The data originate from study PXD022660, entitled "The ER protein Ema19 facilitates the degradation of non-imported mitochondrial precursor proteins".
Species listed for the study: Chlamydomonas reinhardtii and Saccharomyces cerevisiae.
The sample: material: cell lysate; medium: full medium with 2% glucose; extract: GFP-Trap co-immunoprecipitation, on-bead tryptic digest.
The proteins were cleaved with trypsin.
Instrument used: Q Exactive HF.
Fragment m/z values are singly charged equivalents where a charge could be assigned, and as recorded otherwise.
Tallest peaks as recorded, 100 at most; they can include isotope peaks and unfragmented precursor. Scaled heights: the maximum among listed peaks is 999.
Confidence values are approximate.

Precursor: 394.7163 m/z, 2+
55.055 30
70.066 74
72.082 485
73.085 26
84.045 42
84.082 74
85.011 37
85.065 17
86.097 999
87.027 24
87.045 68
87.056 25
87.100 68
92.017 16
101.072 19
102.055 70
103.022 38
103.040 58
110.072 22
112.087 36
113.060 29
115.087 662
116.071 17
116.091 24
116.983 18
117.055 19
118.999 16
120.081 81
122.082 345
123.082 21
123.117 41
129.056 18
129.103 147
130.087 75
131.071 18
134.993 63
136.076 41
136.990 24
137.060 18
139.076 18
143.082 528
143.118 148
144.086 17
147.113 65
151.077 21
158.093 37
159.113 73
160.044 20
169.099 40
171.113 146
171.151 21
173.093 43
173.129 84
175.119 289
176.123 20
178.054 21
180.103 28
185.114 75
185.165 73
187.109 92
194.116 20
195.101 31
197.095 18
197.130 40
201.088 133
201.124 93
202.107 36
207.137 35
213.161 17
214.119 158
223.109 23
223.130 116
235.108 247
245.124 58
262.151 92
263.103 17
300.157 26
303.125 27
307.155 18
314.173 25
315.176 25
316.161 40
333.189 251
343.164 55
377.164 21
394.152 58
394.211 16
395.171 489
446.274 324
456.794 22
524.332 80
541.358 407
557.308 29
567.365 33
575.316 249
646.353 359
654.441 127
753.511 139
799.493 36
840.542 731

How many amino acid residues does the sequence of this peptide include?
Its length is 7 residues.

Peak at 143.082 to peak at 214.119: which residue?
A gap of 71.037 fits alanine (A), residue mass 71.037.

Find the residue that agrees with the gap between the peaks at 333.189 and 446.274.
Difference 113.085, in line with leucine or isoleucine (L/I) (residue mass 113.084).

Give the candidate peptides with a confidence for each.
[Carbamyl]-VAELASR (prob. 90%)

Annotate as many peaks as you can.
86.097 imm(L/I); 115.087 a(1); 143.082 b(1); 72.082 imm(V); 646.353 y(6); 446.274 y(4); 175.119 y(1); 333.189 y(3); 575.316 y(5); 214.119 b(2); 201.088 int. AE; 262.151 y(2); 102.055 imm(E); 245.124 y(2)-NH3; 343.164 b(3); 173.093 int. AE-CO; 84.045 imm(E-H2O); 316.161 y(3)-NH3; 158.093 y(1)-NH3; 112.087 imm(R-NH3); 557.308 y(5)-H2O; 73.085 imm(V) isotope; 315.176 y(3)-H2O; 314.173 int. AEL; 116.091 a(1) isotope; 176.123 y(1) isotope; 144.086 b(1) isotope

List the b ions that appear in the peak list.
b1, b2 and b3.